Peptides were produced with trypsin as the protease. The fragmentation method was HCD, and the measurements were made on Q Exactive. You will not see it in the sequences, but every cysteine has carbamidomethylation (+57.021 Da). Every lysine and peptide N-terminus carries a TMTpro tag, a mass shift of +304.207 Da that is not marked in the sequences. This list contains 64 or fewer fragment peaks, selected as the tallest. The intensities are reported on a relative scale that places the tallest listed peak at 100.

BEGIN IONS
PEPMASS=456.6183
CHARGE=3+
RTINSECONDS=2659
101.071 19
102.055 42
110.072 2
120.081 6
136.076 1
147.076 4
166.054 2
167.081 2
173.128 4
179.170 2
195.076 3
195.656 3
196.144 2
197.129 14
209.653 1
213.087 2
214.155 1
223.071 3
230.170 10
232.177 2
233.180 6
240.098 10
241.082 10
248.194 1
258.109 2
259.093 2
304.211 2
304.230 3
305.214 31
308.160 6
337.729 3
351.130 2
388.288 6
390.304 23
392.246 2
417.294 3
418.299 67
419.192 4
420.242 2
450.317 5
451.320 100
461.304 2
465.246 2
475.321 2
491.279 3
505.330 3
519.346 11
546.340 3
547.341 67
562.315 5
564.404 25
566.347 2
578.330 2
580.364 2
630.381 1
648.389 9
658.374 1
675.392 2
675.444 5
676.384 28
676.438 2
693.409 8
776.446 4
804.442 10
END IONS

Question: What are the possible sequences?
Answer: LEEAGIK
ID confidence: fairly confident

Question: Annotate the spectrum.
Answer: 102.055 is Imm-E, 240.098 is internal EAG-H2O, 241.082 is internal EE-H2O, 258.109 is internal EAG, 259.093 is internal EE, 305.214 is tag ion, 390.304 is a1, 418.299 is b1, 451.320 is y1, 519.346 is a2, 547.341 is b2, 564.404 is y2, 648.389 is a3, 658.374 is b3-H2O, 676.384 is b3, 776.446 is a5, 804.442 is b5

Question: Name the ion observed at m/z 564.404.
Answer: The signal at m/z 564.404 is annotated y2: the last 2 residues (IK), charge 1+.

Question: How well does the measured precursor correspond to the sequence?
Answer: The calculated m/z equals 456.6178; accordingly, the error equals +1.0 ppm.

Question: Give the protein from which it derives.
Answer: Terminal nucleotidyltransferase 5C (TENT5C, Q5VWP2), residues 59 to 65.

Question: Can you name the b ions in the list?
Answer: b1, b2, b3 and b5.